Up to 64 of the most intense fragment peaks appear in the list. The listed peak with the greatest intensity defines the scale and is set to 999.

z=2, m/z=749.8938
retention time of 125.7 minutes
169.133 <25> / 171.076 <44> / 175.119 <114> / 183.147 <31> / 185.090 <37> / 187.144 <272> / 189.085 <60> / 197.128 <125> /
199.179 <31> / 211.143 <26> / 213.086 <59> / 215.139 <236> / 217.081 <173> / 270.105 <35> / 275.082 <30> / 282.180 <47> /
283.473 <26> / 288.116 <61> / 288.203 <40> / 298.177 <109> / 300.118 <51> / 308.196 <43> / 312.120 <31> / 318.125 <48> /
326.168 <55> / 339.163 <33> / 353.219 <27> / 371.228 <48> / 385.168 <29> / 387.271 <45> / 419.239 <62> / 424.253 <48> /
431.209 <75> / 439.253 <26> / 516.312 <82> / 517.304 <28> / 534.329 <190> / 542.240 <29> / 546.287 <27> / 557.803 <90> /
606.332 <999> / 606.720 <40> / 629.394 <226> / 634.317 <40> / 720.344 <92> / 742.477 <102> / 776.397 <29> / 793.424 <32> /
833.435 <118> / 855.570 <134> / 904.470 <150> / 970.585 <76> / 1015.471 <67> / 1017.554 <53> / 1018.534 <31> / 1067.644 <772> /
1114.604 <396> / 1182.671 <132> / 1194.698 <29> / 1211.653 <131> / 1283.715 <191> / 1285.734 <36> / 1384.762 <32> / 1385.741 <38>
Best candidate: TDAPPLALWDIMR
ID confidence: good
PTMs: none; Calculated mass: 1497.7650 Da; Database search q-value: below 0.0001; Order taken from the database: T1-D2, W9-D10, I11-M12
Assignments:
175.12,y_1
419.24,y_3
720.34,y_5
833.44,y_6
904.47,y_7
1017.55,y_8
1114.60,y_9
557.80,y_9^2+
1211.65,y_10
606.33,y_10^2+
217.08,b_2
288.12,b_3
385.17,b_4
270.11,b_3-H2O
189.09,a_2
282.18,internal PLA
308.20,internal PPL
Apparently also in the isolation window: LTTDPDLILEVLR/2 at m/z 749.43, with b_2 215.14, y_2 288.20, y_3 387.27, b_4 431.21, y_4 516.31, y_5 629.39, y_6 742.48, y_8 970.59, y_9 1067.64, y_10 1182.67, y_11 1283.72, y_12 1384.76

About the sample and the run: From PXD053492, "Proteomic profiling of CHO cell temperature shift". Sampled organism(s): Cricetulus griseus. Sample conditions: strain: CHO-K1 (monoclonal antibody producing); material: cells; medium: SFM-II; treatment: 37 °C (no shift). Proteins were digested with trypsin. Setup: Orbitrap Eclipse, HCD.